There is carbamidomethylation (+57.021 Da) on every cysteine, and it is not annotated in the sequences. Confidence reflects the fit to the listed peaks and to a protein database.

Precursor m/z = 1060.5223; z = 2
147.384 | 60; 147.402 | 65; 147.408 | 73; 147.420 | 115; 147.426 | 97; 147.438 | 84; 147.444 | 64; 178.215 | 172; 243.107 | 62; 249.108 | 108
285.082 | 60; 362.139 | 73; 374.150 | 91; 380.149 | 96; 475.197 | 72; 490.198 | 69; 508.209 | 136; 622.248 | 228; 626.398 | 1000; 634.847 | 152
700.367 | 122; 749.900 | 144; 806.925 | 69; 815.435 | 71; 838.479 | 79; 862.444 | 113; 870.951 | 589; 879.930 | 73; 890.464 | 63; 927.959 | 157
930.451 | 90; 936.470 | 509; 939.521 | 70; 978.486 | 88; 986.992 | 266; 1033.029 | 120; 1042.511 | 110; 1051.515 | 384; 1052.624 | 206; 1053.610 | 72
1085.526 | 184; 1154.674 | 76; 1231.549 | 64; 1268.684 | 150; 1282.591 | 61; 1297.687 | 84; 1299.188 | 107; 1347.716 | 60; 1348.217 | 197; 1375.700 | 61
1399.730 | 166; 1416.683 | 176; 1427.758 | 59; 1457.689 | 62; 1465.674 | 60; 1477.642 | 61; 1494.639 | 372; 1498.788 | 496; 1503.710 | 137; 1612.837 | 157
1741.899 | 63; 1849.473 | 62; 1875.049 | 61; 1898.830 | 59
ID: SGIRVIPDTLTDMVNQMTE, 99%
Chemical formula: C88H150N24O32S2
Calculated monoisotopic mass: 2119.0289 Da
Error: +0.5 ppm
Matched intensity: 65%
Bonds covered: 10 of 18
Ions assigned:
147.384 | 60 [unknown]; 147.402 | 65 [unknown]; 147.408 | 73 [unknown]; 147.420 | 115 [unknown]; 147.426 | 97 [unknown]; 147.438 | 84 [unknown]; 147.444 | 64 [unknown]; 178.215 | 172 [unknown]; 243.107 | 62 [NQ internal]; 249.108 | 108 [y(2)+]
285.082 | 60 [unknown]; 362.139 | 73 [y(3)-H2O+]; 374.150 | 91 [NQM internal]; 380.149 | 96 [y(3)+]; 475.197 | 72 [NQMT internal]; 490.198 | 69 [y(4)-H2O+]; 508.209 | 136 [y(4)+]; 622.248 | 228 [y(5)+]; 626.398 | 1000 [b(6)+]; 634.847 | 152 [b(12)++]
700.367 | 122 [b(13)++]; 749.900 | 144 [b(14)++]; 806.925 | 69 [b(15)++]; 815.435 | 71 [unknown]; 838.479 | 79 [b(8)+]; 862.444 | 113 [b(16)-NH3++]; 870.951 | 589 [b(16)++]; 879.930 | 73 [unknown]; 890.464 | 63 [unknown]; 927.959 | 157 [b(17)-NH3++]
930.451 | 90 [unknown]; 936.470 | 509 [b(17)++]; 939.521 | 70 [b(9)+]; 978.486 | 88 [b(18)-NH3++]; 986.992 | 266 [b(18)++]; 1033.029 | 120 [unknown]; 1042.511 | 110 [unknown]; 1051.515 | 384 [parent-H2O++]; 1052.624 | 206 [unknown]; 1053.610 | 72 [unknown]
1085.526 | 184 [unknown]; 1154.674 | 76 [unknown]; 1231.549 | 64 [unknown]; 1268.684 | 150 [b(12)+]; 1282.591 | 61 [unknown]; 1297.687 | 84 [unknown]; 1299.188 | 107 [unknown]; 1347.716 | 60 [unknown]; 1348.217 | 197 [unknown]; 1375.700 | 61 [unknown]
1399.730 | 166 [b(13)+]; 1416.683 | 176 [unknown]; 1427.758 | 59 [unknown]; 1457.689 | 62 [unknown]; 1465.674 | 60 [unknown]; 1477.642 | 61 [unknown]; 1494.639 | 372 [y(13)+]; 1498.788 | 496 [b(14)+]; 1503.710 | 137 [unknown]; 1612.837 | 157 [b(15)+]
1741.899 | 63 [unknown]; 1849.473 | 62 [unknown]; 1875.049 | 61 [unknown]; 1898.830 | 59 [unknown]

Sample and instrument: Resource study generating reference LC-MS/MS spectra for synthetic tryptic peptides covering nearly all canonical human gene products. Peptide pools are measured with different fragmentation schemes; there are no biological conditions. Method used for fragmentation: HCD. Sample: chemically synthesised peptides.